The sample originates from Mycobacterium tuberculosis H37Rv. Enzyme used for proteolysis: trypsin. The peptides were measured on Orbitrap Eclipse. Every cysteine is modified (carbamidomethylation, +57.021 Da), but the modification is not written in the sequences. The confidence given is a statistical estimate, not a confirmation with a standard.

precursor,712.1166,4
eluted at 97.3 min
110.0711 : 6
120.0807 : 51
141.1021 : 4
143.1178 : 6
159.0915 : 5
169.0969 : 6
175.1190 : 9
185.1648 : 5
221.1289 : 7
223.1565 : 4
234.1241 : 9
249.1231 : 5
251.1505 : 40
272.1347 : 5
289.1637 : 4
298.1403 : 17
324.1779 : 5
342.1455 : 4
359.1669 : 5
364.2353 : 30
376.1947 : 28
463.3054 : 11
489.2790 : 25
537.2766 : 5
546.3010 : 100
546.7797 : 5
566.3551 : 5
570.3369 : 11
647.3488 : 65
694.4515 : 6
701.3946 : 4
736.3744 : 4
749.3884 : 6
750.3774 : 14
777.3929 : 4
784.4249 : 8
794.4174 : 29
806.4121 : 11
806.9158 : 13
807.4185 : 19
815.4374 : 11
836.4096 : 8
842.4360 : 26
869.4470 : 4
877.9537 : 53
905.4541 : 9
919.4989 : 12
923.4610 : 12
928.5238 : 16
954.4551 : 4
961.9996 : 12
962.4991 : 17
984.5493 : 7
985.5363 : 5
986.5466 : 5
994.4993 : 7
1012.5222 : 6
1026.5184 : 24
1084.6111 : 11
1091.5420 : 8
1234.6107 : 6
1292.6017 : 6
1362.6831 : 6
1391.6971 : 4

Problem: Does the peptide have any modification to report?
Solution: No, there is none to report.

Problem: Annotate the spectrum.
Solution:
175.1190	y(1)
289.1637	y(2)
376.1947	y(3)
489.2790	y(4)
546.3010	y(5)
647.3488	y(6)
324.1779	y(6)^2+
794.4174	y(7)
923.4610	y(8)
994.4993	y(9)
1091.5420	y(10)
251.1505	b(2)
364.2353	b(3)
463.3054	b(4)
749.3884	b(7)
806.4121	b(8)
919.4989	b(9)
1362.6831	b(12)
750.3774	b(13)^2+
806.9158	b(14)^2+
842.4360	b(15)^2+
877.9537	b(16)^2+
961.9996	b(18)^2+
1026.5184	b(19)^2+
272.1347	y(2)-17
359.1669	y(3)-17
777.3929	y(7)-17
905.4541	y(8)-18
537.2766	y(10)-18^2+
869.4470	b(16)-17^2+
223.1565	a(2)
141.1021	internal AP-28
169.0969	internal AP
221.1289	internal FT-28
249.1231	internal FT
298.1403	internal PAE
110.0711	immonium H
120.0807	immonium F
159.0915	immonium W
807.4185	b(14)^2+ isotope
962.4991	b(18)^2+ isotope

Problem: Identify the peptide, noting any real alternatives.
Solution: LHLVGNDGIWEQHIAAPAEFTGLSNR, probability 0.99
Likely interfering peptide: LGGLGVLNGEGLIGR (2+), giving y(7) 701.3946, y(8) 815.4374, y(9) 928.5238, y(11) 1084.6111